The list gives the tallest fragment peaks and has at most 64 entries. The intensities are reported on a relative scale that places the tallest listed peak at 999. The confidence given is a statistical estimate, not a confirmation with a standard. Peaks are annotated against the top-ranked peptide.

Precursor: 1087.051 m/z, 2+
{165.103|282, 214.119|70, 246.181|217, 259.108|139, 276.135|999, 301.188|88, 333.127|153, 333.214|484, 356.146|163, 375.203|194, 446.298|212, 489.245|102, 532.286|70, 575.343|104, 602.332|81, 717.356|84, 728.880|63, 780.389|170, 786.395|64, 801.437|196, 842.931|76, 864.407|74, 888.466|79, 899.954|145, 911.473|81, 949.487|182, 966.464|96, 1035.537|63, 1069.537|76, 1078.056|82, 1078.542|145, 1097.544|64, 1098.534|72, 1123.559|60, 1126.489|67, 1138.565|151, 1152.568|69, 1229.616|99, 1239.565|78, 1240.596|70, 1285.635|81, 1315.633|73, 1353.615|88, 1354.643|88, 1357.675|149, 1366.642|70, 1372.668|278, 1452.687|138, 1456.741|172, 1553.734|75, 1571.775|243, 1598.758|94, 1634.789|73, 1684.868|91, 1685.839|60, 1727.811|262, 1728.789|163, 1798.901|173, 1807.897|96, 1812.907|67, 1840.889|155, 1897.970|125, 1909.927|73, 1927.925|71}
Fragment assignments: 246.181 [y2], 333.214 [y3], 446.298 [y4], 575.343 [y5], 801.437 [y7], 888.466 [y8], 1035.537 [y9], 1229.616 [y10], 1357.675 [y11], 1456.741 [y12], 728.880 [y12++], 1571.775 [y13], 786.395 [y13++], 1684.868 [y14], 842.931 [y14++], 1798.901 [y15], 899.954 [y15++], 1897.970 [y16], 949.487 [y16++], 276.135 [b2], 375.203 [b3], 489.245 [b4], 602.332 [b5], 717.356 [b6], 1138.565 [b9], 1285.635 [b10], 1372.668 [b11], 1598.758 [b13], 1727.811 [b14], 864.407 [b14++], 1840.889 [b15], 1927.925 [b16], 259.108 [b2-NH3], 1452.687 [b12-NH3], 1909.927 [b16-H2O], 1078.056 [precursor-H2O++], 1078.542 [precursor-NH3++], 214.119 [int(VN)], 356.146 [int(PEE)]
Ranked matches:
#1 FQVNLDVQH[+57.0215]FSPEEISVK (prob. 0.90)
Modifications: carbamidomethylation on H9; Molecular formula: C98H149N25O31; Measured neutral mass: 2172.087 Da; Order not shown by the fragments: F1-Q2, P12-E13, V17-K18

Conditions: Sample: Bombyx mori. Experimental condition: material: whole animal; time: egg, freshly laid (white); stage: egg. The peptides come from proteins digested with trypsin. Fragmentation by HCD; spectra measured on Orbitrap Exploris 480.